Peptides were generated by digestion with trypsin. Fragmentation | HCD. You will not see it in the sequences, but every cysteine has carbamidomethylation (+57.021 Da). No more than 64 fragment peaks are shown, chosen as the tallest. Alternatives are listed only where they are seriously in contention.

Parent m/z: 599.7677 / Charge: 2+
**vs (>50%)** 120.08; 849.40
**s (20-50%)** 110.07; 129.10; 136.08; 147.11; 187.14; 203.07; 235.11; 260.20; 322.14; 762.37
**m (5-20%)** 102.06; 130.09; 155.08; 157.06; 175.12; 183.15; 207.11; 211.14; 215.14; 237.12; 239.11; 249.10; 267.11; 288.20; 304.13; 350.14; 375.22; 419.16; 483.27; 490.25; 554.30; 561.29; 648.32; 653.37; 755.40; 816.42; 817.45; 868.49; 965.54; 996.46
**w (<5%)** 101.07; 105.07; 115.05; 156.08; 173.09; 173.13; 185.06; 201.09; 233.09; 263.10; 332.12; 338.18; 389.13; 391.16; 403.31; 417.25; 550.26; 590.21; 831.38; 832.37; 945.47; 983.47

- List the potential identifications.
  SN[+0.9840]FSNSADDIK (confidence 99%)

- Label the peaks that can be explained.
  * 120.08 = immonium F
* 129.10 = y1-H2O
* 130.09 = y1-NH3
* 147.11 = y1
* 185.06 = b2-H2O
* 203.07 = b2
* 207.11 = internal-FS-CO
* 235.11 = internal-FS
* 260.20 = y2
* 263.10 = internal-N[+0.9840]F
* 322.14 = a3
* 332.12 = b3-H2O
* 350.14 = b3
* 375.22 = y3
* 389.13 = internal-SADD
* 419.16 = b4-H2O
* 490.25 = y4
* 561.29 = y5
* 648.32 = y6
* 762.37 = y7
* 831.38 = y8-H2O
* 832.37 = y8-NH3
* 849.40 = y8
* 996.46 = y9

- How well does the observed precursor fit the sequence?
  The mass error is +4.9 ppm, as the calculated m/z is 599.7648.

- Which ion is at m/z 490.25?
  That's y4 at m/z 490.25, in other words the last 4 residues (DDIK), charge 1+.